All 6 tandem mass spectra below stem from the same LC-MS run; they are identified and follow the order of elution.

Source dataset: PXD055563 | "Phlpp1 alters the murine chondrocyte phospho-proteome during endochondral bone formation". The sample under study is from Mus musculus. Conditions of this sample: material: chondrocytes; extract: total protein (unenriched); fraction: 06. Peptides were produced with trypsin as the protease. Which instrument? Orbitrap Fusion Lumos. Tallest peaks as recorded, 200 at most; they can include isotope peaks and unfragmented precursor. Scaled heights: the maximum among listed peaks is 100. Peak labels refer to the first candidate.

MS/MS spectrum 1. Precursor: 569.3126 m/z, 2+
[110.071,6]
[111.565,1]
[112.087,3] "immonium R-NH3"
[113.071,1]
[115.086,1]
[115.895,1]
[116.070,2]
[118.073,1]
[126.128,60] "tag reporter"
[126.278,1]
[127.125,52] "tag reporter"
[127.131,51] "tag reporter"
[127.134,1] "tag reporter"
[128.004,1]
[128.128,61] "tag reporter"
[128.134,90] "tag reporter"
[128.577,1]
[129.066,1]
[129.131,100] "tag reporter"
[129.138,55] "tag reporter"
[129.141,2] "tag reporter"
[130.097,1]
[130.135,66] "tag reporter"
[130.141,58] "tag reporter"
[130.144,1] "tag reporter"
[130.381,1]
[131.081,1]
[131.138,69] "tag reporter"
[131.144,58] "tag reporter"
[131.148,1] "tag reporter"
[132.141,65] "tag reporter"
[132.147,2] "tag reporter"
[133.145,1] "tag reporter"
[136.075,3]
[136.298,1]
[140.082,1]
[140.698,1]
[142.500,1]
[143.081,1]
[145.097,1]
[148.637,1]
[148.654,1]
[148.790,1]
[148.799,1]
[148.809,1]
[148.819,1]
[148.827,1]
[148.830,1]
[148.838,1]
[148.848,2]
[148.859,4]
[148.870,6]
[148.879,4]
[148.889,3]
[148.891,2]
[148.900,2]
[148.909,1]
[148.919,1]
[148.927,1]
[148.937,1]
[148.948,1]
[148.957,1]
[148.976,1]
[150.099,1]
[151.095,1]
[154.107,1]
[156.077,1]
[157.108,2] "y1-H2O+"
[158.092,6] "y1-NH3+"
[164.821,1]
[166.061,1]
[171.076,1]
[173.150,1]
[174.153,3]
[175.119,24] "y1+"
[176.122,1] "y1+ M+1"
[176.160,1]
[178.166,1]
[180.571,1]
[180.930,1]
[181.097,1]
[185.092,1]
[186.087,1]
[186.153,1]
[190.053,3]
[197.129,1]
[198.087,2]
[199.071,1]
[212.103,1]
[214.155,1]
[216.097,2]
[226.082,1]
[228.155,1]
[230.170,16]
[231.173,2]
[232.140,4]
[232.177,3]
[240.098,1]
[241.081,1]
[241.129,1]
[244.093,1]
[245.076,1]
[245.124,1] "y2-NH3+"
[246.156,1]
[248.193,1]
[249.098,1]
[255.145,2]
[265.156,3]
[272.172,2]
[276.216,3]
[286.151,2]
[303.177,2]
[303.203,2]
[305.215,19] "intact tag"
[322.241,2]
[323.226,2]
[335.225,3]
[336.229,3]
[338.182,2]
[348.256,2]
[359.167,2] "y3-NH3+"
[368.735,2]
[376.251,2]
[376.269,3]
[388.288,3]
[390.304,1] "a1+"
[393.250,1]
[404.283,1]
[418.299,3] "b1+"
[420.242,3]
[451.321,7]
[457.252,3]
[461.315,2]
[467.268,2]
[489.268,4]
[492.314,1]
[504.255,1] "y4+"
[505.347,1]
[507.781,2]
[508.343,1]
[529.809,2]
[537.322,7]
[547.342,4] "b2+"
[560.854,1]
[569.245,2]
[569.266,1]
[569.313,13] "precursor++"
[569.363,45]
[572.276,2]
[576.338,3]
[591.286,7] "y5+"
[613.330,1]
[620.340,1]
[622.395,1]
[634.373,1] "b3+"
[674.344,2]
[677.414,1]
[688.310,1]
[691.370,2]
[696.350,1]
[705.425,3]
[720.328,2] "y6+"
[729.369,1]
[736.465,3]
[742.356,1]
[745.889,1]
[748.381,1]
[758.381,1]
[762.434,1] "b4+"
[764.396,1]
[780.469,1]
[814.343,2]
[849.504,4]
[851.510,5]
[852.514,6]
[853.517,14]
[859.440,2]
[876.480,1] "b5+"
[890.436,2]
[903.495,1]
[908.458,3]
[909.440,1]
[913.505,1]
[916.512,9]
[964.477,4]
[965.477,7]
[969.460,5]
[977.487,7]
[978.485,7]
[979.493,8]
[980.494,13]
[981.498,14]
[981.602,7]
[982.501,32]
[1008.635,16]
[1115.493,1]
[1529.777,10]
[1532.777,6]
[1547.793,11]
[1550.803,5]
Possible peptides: {"(tmtpro)-IESQNSR": "90%"}
Precursor mass error: -0.3 ppm; Share of listed intensity explained: 65%; Backbone bonds with an ion: 6 of 6; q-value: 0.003; Source protein: Mediator of DNA damage checkpoint protein 1 (Mdc1, Q5PSV9)

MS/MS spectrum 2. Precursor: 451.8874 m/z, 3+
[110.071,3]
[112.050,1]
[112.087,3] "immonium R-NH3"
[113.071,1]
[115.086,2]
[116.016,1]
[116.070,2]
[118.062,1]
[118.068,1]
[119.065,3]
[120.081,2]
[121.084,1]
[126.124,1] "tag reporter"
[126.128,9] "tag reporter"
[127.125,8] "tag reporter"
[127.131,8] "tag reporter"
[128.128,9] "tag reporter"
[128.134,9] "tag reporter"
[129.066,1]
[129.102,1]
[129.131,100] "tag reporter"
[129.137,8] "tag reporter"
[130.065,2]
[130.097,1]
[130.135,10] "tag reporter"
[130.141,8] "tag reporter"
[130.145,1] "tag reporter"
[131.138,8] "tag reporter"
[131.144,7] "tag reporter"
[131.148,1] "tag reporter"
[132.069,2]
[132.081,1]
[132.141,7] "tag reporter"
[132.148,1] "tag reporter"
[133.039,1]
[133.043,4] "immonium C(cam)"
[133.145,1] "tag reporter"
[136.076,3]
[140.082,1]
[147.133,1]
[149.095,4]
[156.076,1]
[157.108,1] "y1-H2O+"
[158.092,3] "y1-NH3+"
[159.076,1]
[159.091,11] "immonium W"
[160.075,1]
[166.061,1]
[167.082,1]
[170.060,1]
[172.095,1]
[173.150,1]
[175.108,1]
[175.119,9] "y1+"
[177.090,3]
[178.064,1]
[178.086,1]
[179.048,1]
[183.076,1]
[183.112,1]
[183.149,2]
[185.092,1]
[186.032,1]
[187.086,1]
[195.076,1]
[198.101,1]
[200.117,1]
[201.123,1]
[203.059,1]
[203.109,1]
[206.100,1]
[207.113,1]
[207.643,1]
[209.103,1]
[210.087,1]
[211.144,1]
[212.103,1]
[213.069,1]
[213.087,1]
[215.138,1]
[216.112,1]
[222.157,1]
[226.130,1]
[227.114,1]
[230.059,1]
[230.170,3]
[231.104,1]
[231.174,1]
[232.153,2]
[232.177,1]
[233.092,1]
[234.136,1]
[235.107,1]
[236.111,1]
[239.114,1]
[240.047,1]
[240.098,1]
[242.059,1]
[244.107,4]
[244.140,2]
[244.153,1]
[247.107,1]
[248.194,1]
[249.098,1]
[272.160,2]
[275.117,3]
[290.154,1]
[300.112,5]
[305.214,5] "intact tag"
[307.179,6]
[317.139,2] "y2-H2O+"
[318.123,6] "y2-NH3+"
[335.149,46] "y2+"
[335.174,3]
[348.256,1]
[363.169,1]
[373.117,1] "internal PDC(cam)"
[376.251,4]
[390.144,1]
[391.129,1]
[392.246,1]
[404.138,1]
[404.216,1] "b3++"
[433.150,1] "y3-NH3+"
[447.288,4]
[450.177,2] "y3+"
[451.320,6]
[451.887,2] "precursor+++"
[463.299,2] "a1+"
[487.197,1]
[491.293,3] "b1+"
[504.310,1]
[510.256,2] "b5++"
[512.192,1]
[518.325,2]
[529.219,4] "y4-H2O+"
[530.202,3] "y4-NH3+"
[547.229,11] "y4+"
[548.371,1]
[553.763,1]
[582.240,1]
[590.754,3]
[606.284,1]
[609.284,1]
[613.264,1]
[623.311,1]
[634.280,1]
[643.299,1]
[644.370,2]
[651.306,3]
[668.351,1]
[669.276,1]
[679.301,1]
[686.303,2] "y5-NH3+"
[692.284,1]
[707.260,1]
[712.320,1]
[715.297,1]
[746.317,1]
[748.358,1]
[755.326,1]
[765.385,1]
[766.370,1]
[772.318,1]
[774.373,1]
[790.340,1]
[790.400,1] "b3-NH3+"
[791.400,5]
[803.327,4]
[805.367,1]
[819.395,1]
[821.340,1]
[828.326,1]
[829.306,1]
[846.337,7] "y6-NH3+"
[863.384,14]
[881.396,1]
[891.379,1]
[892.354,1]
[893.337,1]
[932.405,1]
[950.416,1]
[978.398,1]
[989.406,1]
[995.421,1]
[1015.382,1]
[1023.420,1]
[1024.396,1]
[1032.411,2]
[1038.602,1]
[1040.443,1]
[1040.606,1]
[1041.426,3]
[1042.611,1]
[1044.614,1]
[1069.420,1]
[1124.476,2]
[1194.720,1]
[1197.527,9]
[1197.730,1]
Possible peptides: {"(tmtpro)-WC(cam)RPDC(cam)R": "98%"}
Precursor mass error: +0.1 ppm; Share of listed intensity explained: 61%; Backbone bonds with an ion: 5 of 6; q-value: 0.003

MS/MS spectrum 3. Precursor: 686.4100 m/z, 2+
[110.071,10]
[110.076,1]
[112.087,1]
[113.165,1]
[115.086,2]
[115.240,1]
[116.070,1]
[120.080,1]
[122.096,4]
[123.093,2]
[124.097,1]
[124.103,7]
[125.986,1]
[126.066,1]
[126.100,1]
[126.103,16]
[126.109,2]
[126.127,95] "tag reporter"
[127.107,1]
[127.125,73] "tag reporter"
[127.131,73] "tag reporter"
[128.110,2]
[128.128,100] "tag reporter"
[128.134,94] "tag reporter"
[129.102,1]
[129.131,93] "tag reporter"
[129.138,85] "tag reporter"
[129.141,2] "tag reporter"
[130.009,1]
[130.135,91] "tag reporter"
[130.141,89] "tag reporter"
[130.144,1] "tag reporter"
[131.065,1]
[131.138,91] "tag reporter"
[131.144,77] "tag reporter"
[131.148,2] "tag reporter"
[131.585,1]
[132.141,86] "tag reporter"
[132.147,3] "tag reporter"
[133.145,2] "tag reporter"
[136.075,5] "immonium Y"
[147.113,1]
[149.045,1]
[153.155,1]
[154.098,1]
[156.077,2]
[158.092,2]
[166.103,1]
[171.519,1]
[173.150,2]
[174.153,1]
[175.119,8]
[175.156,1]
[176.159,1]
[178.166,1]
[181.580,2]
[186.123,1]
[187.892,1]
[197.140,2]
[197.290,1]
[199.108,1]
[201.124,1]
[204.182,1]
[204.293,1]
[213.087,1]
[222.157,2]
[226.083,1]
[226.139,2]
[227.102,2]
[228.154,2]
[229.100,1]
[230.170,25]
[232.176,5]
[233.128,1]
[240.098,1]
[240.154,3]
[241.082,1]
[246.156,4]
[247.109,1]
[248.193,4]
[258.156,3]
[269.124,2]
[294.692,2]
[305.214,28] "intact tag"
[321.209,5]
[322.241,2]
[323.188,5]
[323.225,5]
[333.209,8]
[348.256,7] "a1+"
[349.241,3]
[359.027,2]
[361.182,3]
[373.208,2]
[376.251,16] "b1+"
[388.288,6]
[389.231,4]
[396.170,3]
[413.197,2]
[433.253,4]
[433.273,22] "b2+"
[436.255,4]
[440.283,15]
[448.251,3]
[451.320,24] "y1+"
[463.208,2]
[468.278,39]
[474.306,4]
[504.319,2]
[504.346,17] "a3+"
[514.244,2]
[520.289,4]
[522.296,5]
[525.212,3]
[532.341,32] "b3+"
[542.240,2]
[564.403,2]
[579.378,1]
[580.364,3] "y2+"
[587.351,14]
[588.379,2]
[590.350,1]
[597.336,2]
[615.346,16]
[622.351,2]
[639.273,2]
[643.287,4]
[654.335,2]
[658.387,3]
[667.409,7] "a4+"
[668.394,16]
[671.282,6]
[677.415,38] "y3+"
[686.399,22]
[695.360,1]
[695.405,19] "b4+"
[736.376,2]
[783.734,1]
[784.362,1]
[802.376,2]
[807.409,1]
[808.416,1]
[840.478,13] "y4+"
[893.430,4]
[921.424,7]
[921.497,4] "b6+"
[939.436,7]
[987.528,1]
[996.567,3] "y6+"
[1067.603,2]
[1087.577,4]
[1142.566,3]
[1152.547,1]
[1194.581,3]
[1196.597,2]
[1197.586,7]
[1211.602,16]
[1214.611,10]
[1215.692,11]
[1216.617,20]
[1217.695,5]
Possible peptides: {"(tmtpro)-AGVYPEK(tmtpro)": "99%"}
Precursor mass error: -0.0 ppm; Share of listed intensity explained: 72%; Backbone bonds with an ion: 6 of 6; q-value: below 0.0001; Source protein: Dynamin-2 (Dnm2, P39054)

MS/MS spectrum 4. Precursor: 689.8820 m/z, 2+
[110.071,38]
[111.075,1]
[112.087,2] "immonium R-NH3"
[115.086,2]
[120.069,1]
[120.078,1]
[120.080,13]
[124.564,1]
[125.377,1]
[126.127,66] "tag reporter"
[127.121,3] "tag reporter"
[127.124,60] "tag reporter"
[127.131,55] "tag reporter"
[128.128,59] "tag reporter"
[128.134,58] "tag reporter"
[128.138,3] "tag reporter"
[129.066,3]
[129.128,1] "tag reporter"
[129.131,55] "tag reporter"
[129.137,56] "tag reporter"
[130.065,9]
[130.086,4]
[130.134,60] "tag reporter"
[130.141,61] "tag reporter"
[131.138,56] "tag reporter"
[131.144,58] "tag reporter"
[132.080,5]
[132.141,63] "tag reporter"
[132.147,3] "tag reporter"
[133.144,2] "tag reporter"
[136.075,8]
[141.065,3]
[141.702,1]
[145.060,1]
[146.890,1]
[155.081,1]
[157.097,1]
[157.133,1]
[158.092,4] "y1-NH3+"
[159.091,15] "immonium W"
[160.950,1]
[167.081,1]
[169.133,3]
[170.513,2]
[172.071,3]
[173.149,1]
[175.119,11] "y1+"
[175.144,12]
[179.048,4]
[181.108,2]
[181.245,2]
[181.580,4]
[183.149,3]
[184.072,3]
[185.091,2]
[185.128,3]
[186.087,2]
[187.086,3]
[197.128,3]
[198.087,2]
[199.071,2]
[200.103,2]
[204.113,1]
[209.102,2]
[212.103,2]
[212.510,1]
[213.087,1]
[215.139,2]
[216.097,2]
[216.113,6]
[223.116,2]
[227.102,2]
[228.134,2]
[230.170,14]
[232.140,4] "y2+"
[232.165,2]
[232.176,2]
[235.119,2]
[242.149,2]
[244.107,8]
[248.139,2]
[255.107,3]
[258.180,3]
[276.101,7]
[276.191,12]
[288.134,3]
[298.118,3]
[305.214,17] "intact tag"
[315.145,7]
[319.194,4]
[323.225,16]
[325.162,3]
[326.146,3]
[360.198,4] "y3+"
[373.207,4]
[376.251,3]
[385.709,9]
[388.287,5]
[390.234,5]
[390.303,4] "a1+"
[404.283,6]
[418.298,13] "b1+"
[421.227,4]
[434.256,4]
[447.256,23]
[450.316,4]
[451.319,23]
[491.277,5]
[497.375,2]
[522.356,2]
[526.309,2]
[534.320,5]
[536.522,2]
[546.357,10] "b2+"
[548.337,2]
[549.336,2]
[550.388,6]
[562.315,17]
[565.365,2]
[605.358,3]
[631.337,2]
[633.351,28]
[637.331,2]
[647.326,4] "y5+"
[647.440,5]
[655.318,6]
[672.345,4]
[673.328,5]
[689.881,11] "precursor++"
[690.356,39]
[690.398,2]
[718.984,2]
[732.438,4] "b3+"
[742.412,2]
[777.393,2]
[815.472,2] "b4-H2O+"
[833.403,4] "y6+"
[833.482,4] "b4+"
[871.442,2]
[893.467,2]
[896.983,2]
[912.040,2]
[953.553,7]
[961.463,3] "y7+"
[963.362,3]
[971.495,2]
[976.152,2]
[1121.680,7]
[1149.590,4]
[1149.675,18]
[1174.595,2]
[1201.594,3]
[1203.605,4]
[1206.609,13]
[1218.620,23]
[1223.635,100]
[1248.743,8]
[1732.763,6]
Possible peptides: {"(tmtpro)-LQWTWQGR": "90%"}
Precursor mass error: +1.2 ppm; Share of listed intensity explained: 54%; Backbone bonds with an ion: 7 of 7; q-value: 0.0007; Source protein: Cullin-7 (Cul7, Q8VE73)

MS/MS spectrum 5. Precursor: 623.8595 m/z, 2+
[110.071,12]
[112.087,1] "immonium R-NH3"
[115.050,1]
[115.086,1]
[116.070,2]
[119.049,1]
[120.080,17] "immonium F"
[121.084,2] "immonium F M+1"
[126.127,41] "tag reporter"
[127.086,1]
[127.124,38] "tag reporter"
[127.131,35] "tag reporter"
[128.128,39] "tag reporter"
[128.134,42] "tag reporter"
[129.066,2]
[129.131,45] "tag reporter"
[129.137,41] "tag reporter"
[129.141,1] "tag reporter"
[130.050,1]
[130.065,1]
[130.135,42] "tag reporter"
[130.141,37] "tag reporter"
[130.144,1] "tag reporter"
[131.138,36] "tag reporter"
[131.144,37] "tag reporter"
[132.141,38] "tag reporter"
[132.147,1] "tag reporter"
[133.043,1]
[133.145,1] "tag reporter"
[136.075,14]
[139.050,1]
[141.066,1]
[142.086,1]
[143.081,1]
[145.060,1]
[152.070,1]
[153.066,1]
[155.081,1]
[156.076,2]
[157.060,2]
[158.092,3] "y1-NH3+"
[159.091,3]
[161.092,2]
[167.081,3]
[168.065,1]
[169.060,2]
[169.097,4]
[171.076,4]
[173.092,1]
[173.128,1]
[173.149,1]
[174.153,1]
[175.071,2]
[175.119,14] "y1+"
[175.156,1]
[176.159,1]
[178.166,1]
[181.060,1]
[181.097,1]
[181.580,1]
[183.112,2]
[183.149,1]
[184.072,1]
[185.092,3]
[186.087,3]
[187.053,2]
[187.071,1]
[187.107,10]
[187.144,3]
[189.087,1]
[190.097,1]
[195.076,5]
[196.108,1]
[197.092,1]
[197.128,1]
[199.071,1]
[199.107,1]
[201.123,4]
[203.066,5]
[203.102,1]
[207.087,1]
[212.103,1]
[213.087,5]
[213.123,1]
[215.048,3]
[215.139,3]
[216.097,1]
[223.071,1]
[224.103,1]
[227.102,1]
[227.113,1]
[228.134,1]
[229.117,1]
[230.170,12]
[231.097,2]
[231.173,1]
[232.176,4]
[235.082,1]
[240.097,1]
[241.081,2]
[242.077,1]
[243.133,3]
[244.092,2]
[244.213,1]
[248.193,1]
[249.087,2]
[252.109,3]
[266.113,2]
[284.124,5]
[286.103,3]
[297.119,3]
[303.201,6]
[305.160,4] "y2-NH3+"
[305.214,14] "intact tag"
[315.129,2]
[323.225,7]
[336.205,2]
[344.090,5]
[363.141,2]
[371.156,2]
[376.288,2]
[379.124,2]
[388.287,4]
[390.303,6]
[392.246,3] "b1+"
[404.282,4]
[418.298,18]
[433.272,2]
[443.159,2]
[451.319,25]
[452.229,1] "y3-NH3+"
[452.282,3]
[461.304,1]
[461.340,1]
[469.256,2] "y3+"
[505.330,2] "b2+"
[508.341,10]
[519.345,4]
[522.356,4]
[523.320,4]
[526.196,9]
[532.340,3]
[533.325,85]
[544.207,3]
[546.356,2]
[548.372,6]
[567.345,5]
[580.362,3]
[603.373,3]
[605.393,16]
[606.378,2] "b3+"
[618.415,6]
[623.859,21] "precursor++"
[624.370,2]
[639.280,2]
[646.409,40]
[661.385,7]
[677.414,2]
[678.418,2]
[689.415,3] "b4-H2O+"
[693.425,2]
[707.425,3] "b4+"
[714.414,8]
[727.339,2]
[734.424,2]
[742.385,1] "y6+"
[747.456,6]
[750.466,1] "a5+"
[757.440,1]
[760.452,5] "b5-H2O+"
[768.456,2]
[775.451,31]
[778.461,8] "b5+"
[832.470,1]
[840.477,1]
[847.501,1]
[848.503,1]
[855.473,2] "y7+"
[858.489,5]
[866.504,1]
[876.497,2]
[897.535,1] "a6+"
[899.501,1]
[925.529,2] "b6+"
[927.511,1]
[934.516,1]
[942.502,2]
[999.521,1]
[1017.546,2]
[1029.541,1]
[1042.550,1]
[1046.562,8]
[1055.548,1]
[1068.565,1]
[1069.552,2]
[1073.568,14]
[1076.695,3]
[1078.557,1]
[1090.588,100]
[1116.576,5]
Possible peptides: {"(tmtpro)-SLTTAFFR": "90%"}
Precursor mass error: +0.2 ppm; Share of listed intensity explained: 45%; Backbone bonds with an ion: 7 of 7; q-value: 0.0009

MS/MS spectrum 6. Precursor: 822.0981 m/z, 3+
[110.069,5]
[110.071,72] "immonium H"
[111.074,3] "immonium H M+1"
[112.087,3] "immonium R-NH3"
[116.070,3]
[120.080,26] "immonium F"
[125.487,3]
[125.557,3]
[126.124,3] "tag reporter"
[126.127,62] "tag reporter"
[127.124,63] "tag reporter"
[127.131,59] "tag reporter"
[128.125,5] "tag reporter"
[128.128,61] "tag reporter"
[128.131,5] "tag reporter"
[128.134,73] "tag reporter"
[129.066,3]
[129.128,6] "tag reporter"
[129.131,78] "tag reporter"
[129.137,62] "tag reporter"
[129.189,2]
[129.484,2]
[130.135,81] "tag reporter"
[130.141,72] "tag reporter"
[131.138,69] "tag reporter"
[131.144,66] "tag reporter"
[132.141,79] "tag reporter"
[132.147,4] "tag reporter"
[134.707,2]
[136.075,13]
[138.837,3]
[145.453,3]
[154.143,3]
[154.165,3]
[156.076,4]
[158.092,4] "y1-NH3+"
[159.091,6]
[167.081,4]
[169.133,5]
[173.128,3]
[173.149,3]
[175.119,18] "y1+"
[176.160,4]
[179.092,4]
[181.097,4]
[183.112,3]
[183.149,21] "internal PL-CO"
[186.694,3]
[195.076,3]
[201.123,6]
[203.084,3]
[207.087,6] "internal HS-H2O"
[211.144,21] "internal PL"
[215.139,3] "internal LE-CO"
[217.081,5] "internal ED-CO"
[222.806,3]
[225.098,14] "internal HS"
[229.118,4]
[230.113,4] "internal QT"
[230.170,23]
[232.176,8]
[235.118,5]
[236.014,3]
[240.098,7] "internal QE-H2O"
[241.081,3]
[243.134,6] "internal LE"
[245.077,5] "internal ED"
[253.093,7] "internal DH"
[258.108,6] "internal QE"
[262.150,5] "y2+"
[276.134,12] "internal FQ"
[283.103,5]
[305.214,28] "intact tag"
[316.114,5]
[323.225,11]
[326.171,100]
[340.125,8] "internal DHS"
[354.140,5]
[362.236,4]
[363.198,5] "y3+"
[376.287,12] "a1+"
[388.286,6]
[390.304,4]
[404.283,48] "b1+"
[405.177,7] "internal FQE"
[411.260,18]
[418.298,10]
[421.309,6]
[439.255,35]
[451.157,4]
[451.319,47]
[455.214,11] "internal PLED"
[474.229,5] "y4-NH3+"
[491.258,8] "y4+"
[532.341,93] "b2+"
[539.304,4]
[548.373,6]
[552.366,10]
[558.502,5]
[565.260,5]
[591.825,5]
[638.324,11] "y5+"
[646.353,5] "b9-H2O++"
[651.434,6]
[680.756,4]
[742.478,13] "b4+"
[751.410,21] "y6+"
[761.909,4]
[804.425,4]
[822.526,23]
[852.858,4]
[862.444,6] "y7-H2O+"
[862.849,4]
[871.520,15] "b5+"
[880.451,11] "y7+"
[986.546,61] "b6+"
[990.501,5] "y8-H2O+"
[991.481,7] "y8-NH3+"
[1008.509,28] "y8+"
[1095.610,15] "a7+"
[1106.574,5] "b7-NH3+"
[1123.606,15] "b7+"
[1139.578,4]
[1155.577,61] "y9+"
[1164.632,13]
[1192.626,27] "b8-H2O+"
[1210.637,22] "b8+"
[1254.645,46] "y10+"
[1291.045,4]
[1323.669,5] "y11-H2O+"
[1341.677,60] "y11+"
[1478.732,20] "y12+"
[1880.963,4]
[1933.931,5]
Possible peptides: {"(tmtpro)-VQPLEDHSVFQELFQTSR": "99%"}
Precursor mass error: +0.2 ppm; Share of listed intensity explained: 77%; Backbone bonds with an ion: 16 of 17; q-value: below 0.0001; Source protein: Proliferation marker protein Ki-67 (Mki67, E9PVX6)